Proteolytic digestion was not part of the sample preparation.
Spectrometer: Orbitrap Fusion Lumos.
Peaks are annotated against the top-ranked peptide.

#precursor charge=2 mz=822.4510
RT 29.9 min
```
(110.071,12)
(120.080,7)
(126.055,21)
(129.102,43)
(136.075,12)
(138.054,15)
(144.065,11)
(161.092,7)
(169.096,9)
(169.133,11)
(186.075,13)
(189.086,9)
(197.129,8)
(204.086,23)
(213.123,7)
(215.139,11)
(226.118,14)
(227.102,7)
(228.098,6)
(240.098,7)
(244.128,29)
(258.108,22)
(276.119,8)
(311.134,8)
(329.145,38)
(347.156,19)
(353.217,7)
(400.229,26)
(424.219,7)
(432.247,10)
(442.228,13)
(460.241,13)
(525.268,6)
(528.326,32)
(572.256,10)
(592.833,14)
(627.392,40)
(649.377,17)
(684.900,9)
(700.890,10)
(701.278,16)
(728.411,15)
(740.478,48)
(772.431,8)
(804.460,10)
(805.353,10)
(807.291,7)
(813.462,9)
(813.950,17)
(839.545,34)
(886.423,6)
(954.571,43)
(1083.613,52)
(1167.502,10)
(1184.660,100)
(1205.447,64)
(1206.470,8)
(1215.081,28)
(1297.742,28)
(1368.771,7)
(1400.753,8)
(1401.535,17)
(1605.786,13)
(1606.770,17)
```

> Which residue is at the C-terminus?
Glutamine, symbol Q.

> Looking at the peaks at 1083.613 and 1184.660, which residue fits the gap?
The peaks are 101.047 apart, matching threonine (T) with residue mass 101.048.

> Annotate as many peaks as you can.
244.128 is y2, 400.229 is y3, 528.326 is y4, 627.392 is y5, 740.478 is y6, 839.545 is y7, 954.571 is y8, 1083.613 is y9, 1184.660 is y10, 592.833 is y10++, 1297.742 is y11, 649.377 is y11++, 1368.771 is y12, 684.900 is y12++, 728.411 is y13++, 189.086 is b2, 276.119 is b3, 347.156 is b4, 460.241 is b5, 805.353 is b8, 700.890 is b13++, 226.118 is y2-H2O, 227.102 is y2-NH3, 258.108 is b3-H2O, 329.145 is b4-H2O, 442.228 is b5-H2O, 161.092 is a2, 432.247 is a5, 197.129 is internal-LT-H2O, 215.139 is internal-LT

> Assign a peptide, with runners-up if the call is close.
TSSALTEDVLVKRPQ, 99%

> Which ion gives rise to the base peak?
The ion at m/z 1184.660 is y10, corresponding to the last 10 residues (TEDVLVKRPQ), charge 1+.

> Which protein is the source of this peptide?
SAP domain-containing ribonucleoprotein isoform X1 (LOC103512243, A0A1S3D643), residues 296 to 310.

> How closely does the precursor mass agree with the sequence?
-0.9 ppm, based on a calculated m/z of 822.4518.